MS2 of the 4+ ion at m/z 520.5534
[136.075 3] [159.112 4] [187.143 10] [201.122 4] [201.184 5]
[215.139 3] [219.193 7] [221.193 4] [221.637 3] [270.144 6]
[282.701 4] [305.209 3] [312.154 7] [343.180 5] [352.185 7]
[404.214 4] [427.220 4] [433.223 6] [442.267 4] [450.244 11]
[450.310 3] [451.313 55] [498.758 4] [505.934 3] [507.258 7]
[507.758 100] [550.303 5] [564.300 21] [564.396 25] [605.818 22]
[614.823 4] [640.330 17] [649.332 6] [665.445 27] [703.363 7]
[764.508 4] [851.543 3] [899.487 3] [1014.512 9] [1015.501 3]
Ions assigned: y1 (451.313) | y2 (564.396) | y2(2+) (282.701) | y3 (665.445) | y4 (764.508) | y5 (851.543) | b1 (442.267) | b1(2+) (221.637) | b4 (703.363) | b4(2+) (352.185) | b6 (899.487) | b6(2+) (450.244) | b7 (1014.512) | b7(2+) (507.758) | b8(2+) (564.300) | b9(2+) (614.823) | b4-H2O(2+) (343.180) | b7-H2O(2+) (498.758) | b9-H2O(2+) (605.818) | b10-H2O(2+) (649.332) | internal LT-CO (187.143) | internal VT (201.122) | internal LT (215.139) | internal PVD (312.154) | intact tag (305.209)
Best candidate: (+304.21)-HSSSPVDLTSVTLK(+304.21) (99%)
Mods: an iTRAQ 8-plex tag on the N-terminus and an iTRAQ 8-plex tag on K14 | Chemical formula: C77[13C]14H155N23[15N]2O29 | Calculated monoisotopic mass: 2078.1833 Da | Mass error: +0.6 ppm | Explained intensity: 81% | Cleavages seen: 10 of 13 | Protein match: VWFA domain-containing protein (PTTT1_LOCUS27084, A0A8J9TED1) | Protein's organism: Phaeodactylum tricornutum | Observed mass: 2078.184 Da | Stretches of unproven order: P5-V6

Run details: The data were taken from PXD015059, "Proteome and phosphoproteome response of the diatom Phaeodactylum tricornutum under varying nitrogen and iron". Sample organism: Phaeodactylum tricornutum. Trypsin digestion, iTRAQ 8-plex labelling, fractionation, IMAC phosphopeptide enrichment for phospho runs, LC-MS/MS on LTQ Orbitrap Velos or Velos Pro. Conditions of this sample: material: cells. The sample was digested using trypsin. MS/MS acquired on LTQ Orbitrap Velos.